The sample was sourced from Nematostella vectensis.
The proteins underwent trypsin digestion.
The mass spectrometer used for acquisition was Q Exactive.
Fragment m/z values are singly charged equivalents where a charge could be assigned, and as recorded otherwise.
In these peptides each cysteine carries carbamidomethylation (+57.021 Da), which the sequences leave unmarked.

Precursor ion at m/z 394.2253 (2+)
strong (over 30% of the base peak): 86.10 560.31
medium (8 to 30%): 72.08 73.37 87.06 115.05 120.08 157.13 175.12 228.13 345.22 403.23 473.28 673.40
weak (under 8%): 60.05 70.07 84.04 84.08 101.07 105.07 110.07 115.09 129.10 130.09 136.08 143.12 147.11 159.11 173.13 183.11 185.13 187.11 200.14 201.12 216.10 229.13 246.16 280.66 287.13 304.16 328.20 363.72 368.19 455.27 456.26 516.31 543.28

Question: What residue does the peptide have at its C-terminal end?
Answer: Arginine, written R.

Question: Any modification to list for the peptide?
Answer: Yep: carbamylation on the N-terminus.

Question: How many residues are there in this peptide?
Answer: It contains 7 residues.

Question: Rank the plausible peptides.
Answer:
- [+43.0058]-ALSQVAR - fairly high

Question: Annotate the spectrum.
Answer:
60.05 S immonium
72.08 V immonium
84.04 Q-17 immonium
86.10 L/I immonium
87.06 a1
101.07 Q immonium
115.05 b1
173.13 internal-LS-28
175.12 y1
183.11 internal-LS-18
200.14 a2
201.12 internal-LS
216.10 internal-SQ
228.13 b2
229.13 y2-17
246.16 y2
280.66 y5(2+)
328.20 y3-17
345.22 y3
455.27 y4-18
456.26 y4-17
473.28 y4
543.28 y5-17
560.31 y5
673.40 y6